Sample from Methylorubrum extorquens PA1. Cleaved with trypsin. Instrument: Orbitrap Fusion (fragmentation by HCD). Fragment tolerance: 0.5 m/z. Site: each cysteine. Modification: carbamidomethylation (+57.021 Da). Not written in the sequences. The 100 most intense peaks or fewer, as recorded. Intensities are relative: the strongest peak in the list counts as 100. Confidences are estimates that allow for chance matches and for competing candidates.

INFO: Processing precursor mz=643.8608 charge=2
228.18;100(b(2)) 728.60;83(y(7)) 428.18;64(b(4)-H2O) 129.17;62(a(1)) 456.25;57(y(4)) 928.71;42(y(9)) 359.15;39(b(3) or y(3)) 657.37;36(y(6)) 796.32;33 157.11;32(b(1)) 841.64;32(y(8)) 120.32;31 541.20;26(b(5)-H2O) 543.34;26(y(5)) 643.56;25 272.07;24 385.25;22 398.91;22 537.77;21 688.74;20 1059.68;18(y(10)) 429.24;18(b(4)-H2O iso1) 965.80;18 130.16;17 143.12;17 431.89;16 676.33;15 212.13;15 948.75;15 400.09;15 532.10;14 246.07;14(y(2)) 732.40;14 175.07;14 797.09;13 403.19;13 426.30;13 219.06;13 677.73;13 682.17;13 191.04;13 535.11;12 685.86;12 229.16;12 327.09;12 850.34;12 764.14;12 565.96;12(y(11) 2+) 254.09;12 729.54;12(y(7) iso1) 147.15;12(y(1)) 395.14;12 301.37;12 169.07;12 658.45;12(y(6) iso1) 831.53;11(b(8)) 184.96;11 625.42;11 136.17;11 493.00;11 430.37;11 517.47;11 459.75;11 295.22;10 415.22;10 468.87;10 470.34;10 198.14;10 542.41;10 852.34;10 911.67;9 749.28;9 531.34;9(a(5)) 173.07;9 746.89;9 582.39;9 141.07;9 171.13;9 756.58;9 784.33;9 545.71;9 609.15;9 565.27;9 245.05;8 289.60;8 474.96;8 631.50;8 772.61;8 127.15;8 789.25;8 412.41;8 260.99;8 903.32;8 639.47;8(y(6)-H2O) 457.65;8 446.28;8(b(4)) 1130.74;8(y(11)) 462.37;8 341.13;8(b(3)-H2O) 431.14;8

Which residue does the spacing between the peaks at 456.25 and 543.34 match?
Difference 87.09, in line with serine (S) (residue mass 87.03).

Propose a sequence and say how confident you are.
- [Carbamyl]-IAMSIANSPLVK - probable

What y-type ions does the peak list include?
y1, y2, y4, y5, y6, y7, y8, y9, y10 and y11.

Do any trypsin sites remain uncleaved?
It has none.

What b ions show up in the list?
b1, b2, b4 and b8.

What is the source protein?
Arginine biosynthesis bifunctional protein ArgJ (argJ, A0AAX3WFL6), residues 308 to 319.